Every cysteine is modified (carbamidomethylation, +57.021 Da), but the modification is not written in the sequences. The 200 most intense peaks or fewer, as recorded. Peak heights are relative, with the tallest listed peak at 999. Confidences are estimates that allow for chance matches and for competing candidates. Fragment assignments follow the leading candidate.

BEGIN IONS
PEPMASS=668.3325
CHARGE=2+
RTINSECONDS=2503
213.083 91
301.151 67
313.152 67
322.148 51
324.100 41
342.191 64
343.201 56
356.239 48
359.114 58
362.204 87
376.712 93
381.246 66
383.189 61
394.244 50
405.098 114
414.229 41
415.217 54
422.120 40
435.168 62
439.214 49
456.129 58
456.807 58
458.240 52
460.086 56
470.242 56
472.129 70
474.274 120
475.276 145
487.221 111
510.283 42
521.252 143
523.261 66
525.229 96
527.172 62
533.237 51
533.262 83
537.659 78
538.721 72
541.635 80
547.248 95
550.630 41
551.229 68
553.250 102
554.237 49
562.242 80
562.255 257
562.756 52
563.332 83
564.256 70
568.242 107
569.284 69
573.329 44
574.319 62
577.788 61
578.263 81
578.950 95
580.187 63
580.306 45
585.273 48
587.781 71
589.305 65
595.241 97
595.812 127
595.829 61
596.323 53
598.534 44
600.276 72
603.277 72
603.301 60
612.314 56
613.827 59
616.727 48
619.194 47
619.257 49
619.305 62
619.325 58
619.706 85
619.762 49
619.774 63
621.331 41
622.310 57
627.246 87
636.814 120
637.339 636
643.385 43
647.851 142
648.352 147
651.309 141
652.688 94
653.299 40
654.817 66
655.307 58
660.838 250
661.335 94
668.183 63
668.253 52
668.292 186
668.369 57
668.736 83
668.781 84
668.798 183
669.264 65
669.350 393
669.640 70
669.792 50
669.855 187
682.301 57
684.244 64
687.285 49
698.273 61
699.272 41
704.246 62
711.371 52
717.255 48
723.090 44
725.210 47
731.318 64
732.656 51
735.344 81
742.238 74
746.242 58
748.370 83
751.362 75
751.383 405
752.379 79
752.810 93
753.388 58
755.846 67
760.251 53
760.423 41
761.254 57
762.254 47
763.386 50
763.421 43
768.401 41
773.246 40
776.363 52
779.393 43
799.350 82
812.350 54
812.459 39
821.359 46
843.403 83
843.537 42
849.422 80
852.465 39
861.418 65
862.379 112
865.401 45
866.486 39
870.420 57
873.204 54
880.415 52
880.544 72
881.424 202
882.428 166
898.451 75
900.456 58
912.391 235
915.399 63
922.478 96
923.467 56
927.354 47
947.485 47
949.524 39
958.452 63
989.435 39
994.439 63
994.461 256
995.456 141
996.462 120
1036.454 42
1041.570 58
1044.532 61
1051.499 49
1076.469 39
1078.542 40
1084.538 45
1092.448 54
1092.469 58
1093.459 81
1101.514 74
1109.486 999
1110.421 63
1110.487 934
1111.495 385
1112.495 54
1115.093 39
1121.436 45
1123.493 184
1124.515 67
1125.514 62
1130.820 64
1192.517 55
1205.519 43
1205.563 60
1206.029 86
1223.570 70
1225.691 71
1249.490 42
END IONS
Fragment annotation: 474.274 is y(3) +WLR; 637.339 is y(4) +Y; 751.383 is y(5) +N; 880.415 is y(6) +E; 994.461 is y(7) +N; 1109.486 is y(8) +D; 585.273 is b(5); 862.379 is b(7) +NY; 619.325 is y(4)-H2O; 1092.469 is y(8)-NH3; 1205.563 is y(9)-NH3; 603.277 is y(9)-NH3(2+); 439.214 is b(4)-NH3; 682.301 is b(6)-NH3; 359.114 is int(DNE); 995.456 is y(7) iso1; 996.462 is y(7) iso2; 1110.487 is y(8) iso1; 1111.495 is y(8) iso2; 1112.495 is y(8) iso3
Potential peptides:
  LIDNENYWLR (99%)
PTMs: none | Elemental formula: C61H90N16O18 | Calculated mass: 1334.6619 Da | Precursor error: -8.6 ppm | Matched intensity: 26% | Peptide ends: one end was not made by the enzyme

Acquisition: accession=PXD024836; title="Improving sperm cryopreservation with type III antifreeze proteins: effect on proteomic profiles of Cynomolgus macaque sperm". Washed sperm were sonicated in lysis buffer, and protein was quantified by BCA and digested with trypsin. Peptides were separated on a 25 cm C18 column with a nanoElute UHPLC and analysed label-free on a timsTOF Pro in PASEF mode. Experimental condition: organism: Macaca fascicularis; material: sperm. The digestion used trypsin. Note that the instrument was timsTOF Pro.